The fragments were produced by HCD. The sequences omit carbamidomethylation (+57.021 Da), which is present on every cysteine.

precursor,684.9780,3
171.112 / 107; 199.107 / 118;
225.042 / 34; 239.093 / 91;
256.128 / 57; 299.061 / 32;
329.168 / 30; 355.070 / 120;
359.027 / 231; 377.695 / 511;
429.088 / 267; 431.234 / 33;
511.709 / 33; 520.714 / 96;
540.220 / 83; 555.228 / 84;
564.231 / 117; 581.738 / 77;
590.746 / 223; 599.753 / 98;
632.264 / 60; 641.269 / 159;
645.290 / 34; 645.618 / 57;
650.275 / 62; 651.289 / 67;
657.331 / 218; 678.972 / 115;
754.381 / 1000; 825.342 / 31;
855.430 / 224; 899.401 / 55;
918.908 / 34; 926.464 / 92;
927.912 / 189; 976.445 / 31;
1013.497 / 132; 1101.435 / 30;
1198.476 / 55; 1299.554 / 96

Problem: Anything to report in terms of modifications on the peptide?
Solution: Negative.

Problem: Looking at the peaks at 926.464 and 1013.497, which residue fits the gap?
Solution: The gap equals 87.033 and corresponds to serine (S), which has a residue mass of 87.032.

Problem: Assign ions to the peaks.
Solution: 431.234 y3; 657.331 y5; 329.168 y5(2+); 754.381 y6; 377.695 y6(2+); 855.430 y7; 926.464 y8; 1013.497 y9; 899.401 y16(2+); 927.912 y17(2+); 976.445 y18(2+); 199.107 b2; 256.128 b3; 825.342 b8; 520.714 b10(2+); 564.231 b11(2+); 599.753 b12(2+); 1299.554 b13; 650.275 b13(2+); 918.908 y17-H2O(2+); 511.709 b10-H2O(2+); 555.228 b11-H2O(2+); 590.746 b12-H2O(2+); 641.269 b13-H2O(2+); 171.112 a2; 678.972 precursor-H2O(3+)

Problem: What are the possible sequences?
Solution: TPGTSEDHSQSATPPEQQR [0.99]

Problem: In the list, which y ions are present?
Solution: y3, y5, y6, y7, y8, y9, y16, y17 and y18.

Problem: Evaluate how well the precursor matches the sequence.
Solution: m/z (calc) = 684.9788; error = -1.1 ppm.

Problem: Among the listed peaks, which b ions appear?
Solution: b2, b3, b8, b10, b11, b12 and b13.